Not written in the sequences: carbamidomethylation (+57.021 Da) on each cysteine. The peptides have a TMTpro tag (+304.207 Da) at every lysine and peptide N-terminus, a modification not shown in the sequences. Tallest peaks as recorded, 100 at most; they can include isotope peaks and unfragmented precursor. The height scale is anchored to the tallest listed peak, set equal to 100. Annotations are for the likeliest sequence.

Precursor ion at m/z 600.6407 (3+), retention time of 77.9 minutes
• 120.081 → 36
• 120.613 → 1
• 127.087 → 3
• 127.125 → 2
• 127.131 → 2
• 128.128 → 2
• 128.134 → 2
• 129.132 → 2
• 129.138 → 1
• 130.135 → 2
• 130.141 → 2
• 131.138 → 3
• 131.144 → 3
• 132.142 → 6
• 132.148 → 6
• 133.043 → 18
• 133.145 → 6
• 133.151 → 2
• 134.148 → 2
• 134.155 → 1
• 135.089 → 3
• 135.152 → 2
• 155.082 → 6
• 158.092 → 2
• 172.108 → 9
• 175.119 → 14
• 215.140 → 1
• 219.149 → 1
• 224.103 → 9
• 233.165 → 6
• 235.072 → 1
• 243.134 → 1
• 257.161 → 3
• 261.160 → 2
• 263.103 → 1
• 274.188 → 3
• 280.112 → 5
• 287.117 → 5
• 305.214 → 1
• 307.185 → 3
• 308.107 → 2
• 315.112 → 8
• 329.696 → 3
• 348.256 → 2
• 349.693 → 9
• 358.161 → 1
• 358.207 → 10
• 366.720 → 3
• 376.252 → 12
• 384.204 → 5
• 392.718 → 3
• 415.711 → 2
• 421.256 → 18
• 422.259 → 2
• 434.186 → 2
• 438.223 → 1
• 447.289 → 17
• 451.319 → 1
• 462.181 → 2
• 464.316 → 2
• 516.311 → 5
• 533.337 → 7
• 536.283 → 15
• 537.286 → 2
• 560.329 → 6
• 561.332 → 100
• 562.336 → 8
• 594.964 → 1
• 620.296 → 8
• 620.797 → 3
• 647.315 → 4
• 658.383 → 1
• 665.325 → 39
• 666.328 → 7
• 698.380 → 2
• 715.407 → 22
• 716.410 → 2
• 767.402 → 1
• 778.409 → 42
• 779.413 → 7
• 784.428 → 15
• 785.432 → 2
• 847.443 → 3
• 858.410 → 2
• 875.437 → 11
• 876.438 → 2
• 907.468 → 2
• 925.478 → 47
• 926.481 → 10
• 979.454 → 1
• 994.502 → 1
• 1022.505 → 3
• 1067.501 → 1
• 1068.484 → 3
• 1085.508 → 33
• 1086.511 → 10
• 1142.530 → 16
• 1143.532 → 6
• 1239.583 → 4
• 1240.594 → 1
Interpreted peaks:
y1+ +R: 175.12
y2+ +V: 274.19
y3+ +F: 421.26
y4+ +D: 536.28
y5+ +E: 665.33
y6+ +L: 778.41
y7+ +F: 925.48
y8+ +C: 1085.51
y9+ +G: 1142.53
y10+ +P: 1239.58
y10++: 620.30
b1+ +A: 376.25
b2+ +A: 447.29
b3+ +N: 561.33
b4+ +P: 658.38
b5+ +G: 715.41
b6+ +C: 875.44
b7+ +F: 1022.51
y1-NH3+: 158.09
y2-NH3+: 257.16
y5-H2O+: 647.32
y7-H2O+: 907.47
y8-H2O+: 1067.50
y8-NH3+: 1068.48
b5-NH3+: 698.38
b6-NH3+: 858.41
a1+: 348.26
a3+: 533.34
a6+: 847.44
precursor-NH3+++: 594.96
internal PG-CO: 127.09
internal PG: 155.08
internal LE-CO: 215.14
internal FL-CO: 233.17
internal LE: 243.13
internal FL: 261.16
internal DF: 263.10
internal CF-CO: 280.11
internal CF: 308.11
internal PGC: 315.11
internal LED: 358.16
internal PGCF: 462.18
immonium F: 120.08
immonium C(cam): 133.04
cleaved tag: 305.21
tag reporter: 127.13
tag reporter: 127.13
tag reporter: 128.13
tag reporter: 128.13
tag reporter: 129.13
tag reporter: 129.14
tag reporter: 130.14
tag reporter: 130.14
tag reporter: 131.14
tag reporter: 131.14
tag reporter: 132.14
tag reporter: 132.15
tag reporter: 133.15
tag reporter: 133.15
tag reporter: 134.15
tag reporter: 134.16
tag reporter: 135.15
y3+ isotope: 422.26
y4+ isotope: 537.29
b3+ isotope: 562.34
y10++ isotope: 620.80
y5+ isotope: 666.33
b5+ isotope: 716.41
y6+ isotope: 779.41
b6+ isotope: 876.44
y7+ isotope: 926.48
y8+ isotope: 1086.51
y9+ isotope: 1143.53
y10+ isotope: 1240.59
Call: AANPGCFLEDFVR
Reliability: 99%
Precursor error: +0.3 ppm; Matched intensity: 86%; Residues the ladder does not order: none

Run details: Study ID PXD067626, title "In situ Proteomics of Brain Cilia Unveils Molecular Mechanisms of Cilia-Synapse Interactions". Taxonomy: Mus musculus. Digestion was done with trypsin. MS/MS fragmentation: HCD.